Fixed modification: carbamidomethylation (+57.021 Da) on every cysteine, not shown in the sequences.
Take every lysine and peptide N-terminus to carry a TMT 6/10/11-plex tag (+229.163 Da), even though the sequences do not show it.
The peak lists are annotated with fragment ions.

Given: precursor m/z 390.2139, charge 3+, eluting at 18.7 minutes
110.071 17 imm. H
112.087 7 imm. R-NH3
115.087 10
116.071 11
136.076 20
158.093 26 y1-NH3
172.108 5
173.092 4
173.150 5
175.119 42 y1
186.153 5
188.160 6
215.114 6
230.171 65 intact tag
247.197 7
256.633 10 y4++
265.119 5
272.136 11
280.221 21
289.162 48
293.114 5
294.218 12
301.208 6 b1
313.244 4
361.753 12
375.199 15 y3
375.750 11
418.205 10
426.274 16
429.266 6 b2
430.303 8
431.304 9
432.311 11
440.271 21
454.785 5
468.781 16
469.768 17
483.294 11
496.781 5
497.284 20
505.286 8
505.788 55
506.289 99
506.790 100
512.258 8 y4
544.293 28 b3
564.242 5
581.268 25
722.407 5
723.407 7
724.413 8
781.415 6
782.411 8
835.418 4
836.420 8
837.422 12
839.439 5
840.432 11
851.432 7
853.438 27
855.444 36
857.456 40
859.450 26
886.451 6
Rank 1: AQDLHAER
Confidence: 90%
Mods: only the fixed ones | Calculated monoisotopic mass: 1167.6199 Da | Backbone bonds with an ion: 6 of 7 | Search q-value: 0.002 | From protein: Prostaglandin E synthase 2 (PTGES2, Q9H7Z7) | Protein positions: 82-89 | Organism: Homo sapiens | Observed mass: 1167.620 Da | Order not fixed by the main ion series: A6-E7

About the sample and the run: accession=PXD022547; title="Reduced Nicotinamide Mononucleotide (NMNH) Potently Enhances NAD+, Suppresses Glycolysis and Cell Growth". Organism of origin: Homo sapiens. Peptides were generated by digestion with trypsin. Spectra from Orbitrap Fusion Lumos, fragmentation method HCD.